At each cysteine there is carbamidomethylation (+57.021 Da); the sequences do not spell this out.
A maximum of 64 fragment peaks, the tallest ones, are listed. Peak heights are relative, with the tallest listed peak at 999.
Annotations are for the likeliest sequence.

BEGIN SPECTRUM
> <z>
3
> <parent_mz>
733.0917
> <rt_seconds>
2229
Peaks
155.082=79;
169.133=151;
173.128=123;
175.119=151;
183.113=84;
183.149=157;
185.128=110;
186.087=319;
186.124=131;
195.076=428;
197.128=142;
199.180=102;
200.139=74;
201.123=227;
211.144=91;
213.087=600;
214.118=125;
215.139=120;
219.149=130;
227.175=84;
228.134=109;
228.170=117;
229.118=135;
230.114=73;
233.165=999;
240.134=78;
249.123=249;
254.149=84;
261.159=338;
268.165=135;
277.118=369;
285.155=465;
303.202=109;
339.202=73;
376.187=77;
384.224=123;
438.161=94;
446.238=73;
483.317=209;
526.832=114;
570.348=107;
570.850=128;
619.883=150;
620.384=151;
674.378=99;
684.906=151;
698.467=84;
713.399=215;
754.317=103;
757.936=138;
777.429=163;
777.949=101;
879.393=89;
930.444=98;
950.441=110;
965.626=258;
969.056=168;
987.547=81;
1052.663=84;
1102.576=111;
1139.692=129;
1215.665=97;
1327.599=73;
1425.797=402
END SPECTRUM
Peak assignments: 233.17 = a2 | 285.16 = internal ANV | 1425.80 = y13 | 261.16 = b2 | 713.40 = y13^2 | 969.06 = y18^2 | 384.22 = internal ANVV | 228.17 = y2-H2O | 1102.58 = y10 | 303.20 = y3 | 674.38 = y6 | 1215.67 = y11 | 987.55 = y9 | 446.24 = b4
Ranking:
* FIANVVKPILDANKEELGVK, probability 90%
Formula: C101H169N25O29 | Monoisotopic mass: 2196.2518 Da | Share of listed intensity explained: 32% | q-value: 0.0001 | Neutral mass: 2196.253 Da | Residues whose order the peaks leave open: F1-I2, A3-N4, V5-K7, P8-I9, A12-K14, E15-L17, G18-K20

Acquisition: The origin of the sample is Roseburia intestinalis L1-82. Conditions of this sample: strain: L1-82; genome: PRJNA30005; medium: YCFA with 0.5% glucose; time: mid-exponential phase. The protease used was trypsin. Mass spectrometer Q Exactive, fragmentation HCD.